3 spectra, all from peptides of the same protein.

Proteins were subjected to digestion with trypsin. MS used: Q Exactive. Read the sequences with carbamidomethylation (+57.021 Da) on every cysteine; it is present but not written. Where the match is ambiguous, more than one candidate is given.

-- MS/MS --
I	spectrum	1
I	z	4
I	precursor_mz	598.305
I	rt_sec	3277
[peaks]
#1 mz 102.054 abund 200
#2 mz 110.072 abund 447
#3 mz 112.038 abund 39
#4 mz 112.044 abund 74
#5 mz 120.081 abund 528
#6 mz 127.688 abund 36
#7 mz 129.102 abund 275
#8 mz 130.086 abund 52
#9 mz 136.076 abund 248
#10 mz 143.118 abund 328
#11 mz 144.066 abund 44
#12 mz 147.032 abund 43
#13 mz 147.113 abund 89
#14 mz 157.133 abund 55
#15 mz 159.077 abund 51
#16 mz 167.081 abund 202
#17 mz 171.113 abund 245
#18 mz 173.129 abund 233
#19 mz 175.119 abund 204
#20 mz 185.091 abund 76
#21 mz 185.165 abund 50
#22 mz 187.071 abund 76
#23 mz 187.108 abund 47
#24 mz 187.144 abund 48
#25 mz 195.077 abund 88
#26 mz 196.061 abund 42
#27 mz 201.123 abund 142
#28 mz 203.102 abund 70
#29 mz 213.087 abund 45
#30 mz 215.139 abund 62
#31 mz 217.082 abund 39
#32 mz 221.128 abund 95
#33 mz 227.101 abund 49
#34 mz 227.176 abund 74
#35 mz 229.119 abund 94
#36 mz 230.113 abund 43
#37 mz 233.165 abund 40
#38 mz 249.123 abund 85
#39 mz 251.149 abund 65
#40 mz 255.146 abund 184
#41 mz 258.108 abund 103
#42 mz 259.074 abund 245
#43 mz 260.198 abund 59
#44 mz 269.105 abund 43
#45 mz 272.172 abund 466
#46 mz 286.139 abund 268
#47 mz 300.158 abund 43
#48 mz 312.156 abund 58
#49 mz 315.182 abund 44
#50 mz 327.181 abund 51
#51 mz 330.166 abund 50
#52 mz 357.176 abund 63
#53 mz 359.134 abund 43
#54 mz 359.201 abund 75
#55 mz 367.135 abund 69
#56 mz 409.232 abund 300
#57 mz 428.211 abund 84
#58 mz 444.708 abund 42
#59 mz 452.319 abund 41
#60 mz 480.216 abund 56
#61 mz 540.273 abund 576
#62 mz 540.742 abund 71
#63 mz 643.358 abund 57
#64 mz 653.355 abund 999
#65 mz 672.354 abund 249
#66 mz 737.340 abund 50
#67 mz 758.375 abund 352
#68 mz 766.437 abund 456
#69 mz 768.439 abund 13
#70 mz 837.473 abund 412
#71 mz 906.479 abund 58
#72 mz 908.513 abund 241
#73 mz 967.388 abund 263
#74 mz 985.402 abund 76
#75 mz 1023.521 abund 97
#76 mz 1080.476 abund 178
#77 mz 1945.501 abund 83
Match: EM(+15.99)TQLHDNIVGLDAAILMHPR
Conf.: 99%
Interpreted peaks:
- 175.119: y1
- 272.172: y2
- 409.232: y3
- 540.273: y4
- 653.355: y5
- 327.181: y5²⁺
- 766.437: y6
- 837.473: y7
- 908.513: y8
- 985.402: b8
- 255.146: y2-NH3
- 213.087: b2-CH4SO
- 259.074: b2-H2O
- 967.388: b8-H2O
- 1080.476: b9-H2O
- 540.742: b9-H2O²⁺
- 102.054: a1
- 143.118: internal GL-CO
- 159.077: internal DA-CO
- 171.113: internal GL
- 187.071: internal DA
- 201.123: internal LD-CO
- 227.176: internal IL
- 229.119: internal LD
- 230.113: internal TQ
- 251.149: internal LH
- 258.108: internal DAA
- 269.105: internal MH
- 286.139: internal GLD
- 300.158: internal LDA
- 357.176: internal GLDA
- 367.135: internal HDN
- 480.216: internal LHDN
- 110.072: imm. H

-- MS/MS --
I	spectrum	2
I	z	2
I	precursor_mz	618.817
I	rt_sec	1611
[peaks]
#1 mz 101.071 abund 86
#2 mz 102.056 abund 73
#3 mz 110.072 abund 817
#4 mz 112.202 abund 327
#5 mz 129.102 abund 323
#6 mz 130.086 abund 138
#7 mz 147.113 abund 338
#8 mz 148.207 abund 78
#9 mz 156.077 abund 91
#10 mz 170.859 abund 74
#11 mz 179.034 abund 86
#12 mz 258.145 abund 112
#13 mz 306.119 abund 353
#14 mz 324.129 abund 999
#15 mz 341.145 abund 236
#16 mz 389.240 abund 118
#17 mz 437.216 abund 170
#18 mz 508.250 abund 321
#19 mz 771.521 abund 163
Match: ADHLAPENLEK
Conf.: 98%
Interpreted peaks:
- 147.113: y1
- 389.240: y3
- 324.129: b3
- 437.216: b4
- 508.250: b5
- 129.102: y1-H2O
- 130.086: y1-NH3
- 258.145: y2-H2O
- 306.119: b3-H2O
- 341.145: internal PEN
- 102.056: imm. E
- 110.072: imm. H

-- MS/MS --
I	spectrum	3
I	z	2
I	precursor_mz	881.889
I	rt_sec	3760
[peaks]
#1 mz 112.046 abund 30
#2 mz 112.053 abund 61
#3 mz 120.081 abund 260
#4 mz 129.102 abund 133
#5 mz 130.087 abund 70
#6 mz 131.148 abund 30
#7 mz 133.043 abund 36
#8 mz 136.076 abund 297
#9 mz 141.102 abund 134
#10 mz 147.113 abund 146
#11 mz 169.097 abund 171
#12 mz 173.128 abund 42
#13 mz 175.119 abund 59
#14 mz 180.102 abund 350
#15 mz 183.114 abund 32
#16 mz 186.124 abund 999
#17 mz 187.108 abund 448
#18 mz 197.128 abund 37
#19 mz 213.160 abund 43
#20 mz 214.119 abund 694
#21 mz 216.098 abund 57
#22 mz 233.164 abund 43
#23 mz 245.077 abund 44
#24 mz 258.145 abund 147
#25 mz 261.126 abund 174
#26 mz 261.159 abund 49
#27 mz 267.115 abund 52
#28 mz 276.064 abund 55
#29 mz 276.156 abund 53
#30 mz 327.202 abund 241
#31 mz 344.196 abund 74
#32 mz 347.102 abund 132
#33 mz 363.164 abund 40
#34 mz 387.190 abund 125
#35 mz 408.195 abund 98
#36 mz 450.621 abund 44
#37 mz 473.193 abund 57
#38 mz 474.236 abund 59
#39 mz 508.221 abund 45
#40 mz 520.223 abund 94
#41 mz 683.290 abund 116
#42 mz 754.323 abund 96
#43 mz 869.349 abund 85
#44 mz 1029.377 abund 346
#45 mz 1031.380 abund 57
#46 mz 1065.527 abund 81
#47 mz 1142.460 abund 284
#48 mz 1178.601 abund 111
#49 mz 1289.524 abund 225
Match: NVLM(+15.99)FICDAYDEEK
Conf.: 99%
Interpreted peaks:
- 147.113: y1
- 276.156: y2
- 520.223: y4
- 683.290: y5
- 754.323: y6
- 869.349: y7
- 1029.377: y8
- 1142.460: y9
- 1289.524: y10
- 214.119: b2
- 327.202: b3
- 474.236: b4
- 129.102: y1-H2O
- 130.087: y1-NH3
- 258.145: y2-H2O
- 387.190: y3-H2O
- 186.124: a2
- 213.160: internal VL
- 233.164: internal FI-CO
- 245.077: internal DE
- 261.126: internal LM(+15.99)
- 261.159: internal FI
- 276.064: internal CD
- 347.102: internal CDA
- 408.195: internal LM(+15.99)F
- 120.081: imm. F
- 133.043: imm. C(cam)
- 136.076: imm. Y

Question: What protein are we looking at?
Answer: Glycine--tRNA ligase (glyS, S5ZYR0, Treponema pedis).

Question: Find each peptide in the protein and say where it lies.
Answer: EMTQLHDNIVGLDAAILMHPR (55-75), ADHLAPENLEK (102-112), NVLMFICDAYDEEK (316-329).

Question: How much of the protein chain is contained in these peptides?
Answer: 10% coverage, from 46 of 451 residues.